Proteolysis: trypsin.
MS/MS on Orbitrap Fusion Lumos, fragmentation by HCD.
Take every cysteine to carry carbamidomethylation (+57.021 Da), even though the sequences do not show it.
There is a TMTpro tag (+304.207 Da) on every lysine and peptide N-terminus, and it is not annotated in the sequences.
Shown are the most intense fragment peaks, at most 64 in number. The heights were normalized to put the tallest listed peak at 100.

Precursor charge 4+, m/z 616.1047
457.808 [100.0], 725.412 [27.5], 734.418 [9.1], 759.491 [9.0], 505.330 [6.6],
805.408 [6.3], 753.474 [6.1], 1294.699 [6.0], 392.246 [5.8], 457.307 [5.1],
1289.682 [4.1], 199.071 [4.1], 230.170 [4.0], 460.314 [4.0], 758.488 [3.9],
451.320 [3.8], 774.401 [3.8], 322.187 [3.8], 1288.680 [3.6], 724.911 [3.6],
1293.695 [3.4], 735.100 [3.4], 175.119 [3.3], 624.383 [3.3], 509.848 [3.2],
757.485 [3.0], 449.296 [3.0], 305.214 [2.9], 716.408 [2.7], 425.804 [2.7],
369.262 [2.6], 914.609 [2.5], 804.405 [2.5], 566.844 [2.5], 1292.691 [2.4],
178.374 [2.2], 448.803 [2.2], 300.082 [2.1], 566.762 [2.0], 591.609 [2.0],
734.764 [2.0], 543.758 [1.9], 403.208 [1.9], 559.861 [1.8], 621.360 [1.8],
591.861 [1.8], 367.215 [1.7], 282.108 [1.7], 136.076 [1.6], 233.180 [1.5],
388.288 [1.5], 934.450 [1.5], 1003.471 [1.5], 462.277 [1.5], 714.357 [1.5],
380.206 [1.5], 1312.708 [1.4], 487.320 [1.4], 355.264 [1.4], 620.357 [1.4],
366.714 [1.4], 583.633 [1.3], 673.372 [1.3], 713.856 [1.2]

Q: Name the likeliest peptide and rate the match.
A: KLS(ph)VGGDSDPPLKR (confident)

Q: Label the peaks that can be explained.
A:
175.119	y1
305.214	tag ion
369.262	b1^2
425.804	b2^2
449.296	y5-NH3^2
457.808	y5^2
460.314	b3-H3PO4^2
509.848	b4-H3PO4^2
591.609	precursor-H3PO4^4
591.861	precursor-H3PO4^4 isotope
624.383	b7-H3PO4^2
673.372	b7^2
725.412	b9-H3PO4^2
774.401	b9^2
914.609	y5

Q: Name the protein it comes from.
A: Zinc finger CCCH domain-containing protein 11A (Zc3h11a, Q6NZF1), residues 287 to 300.

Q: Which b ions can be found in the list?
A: b1, b2, b7 and b9.